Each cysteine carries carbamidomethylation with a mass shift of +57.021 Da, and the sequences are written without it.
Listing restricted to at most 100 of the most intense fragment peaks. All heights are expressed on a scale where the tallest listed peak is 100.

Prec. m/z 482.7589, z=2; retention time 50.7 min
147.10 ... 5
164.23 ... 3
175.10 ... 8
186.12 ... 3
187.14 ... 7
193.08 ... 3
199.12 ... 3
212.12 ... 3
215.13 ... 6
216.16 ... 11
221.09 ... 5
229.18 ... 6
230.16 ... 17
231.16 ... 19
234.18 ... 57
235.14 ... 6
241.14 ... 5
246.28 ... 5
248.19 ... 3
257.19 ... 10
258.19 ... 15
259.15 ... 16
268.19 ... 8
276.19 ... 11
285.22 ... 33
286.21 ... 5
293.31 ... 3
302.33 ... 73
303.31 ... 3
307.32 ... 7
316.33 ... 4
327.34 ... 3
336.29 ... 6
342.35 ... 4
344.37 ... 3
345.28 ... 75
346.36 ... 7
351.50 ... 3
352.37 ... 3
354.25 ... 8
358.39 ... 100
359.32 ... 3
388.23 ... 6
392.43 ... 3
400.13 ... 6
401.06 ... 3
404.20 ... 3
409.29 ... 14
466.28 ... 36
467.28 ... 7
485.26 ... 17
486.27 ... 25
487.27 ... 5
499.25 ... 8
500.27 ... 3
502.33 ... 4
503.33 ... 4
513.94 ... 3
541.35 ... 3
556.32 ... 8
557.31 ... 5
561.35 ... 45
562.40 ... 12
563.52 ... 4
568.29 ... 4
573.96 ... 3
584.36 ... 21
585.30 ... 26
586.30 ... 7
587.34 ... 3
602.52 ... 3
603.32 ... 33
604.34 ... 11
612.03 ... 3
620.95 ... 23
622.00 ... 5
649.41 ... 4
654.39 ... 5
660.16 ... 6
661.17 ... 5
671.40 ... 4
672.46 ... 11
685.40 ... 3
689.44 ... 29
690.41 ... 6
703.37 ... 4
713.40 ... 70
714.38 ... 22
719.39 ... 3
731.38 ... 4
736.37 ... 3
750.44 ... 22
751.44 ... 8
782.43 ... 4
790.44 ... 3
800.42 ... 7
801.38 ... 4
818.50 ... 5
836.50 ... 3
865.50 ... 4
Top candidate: QFQVVESK
Confidence in the match: 99%
Next best: none found
PTMs: none; Formula: C43H69N11O14; Bond coverage: 6 of 7; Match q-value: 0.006; Residues whose order the peaks leave open: V5-E6
Identified fragments: y1 (147.10), y2 (234.18), y5 (561.35), y6 (689.44), y6(2+) (345.28), y7 (836.50), b2 (276.19), b3 (404.20), b4 (503.33), b6 (731.38), y2-18 (216.16), y6-18 (671.40), y6-17 (672.46), b2-18 (258.19), b2-17 (259.15), b4-18 (485.26), b4-17 (486.27), b5-18 (584.36), b5-17 (585.30), b6-18 (713.40), b7-18 (800.42), a2 (248.19), b4-17 M+1 (487.27), y5 M+1 (562.40), b5-17 M+1 (586.30), y6 M+1 (690.41)

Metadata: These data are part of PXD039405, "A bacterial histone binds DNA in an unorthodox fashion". The sample: organism: Bdellovibrio bacteriovorus; material: cells; extract: sucrose gradient top fraction (soluble cytosolic proteins); method: LTQ Orbitrap Velos, CID, 120 min stepped gradient. Digested with trypsin. Fragmentation by CID. Fragment tolerance: 0.5 m/z.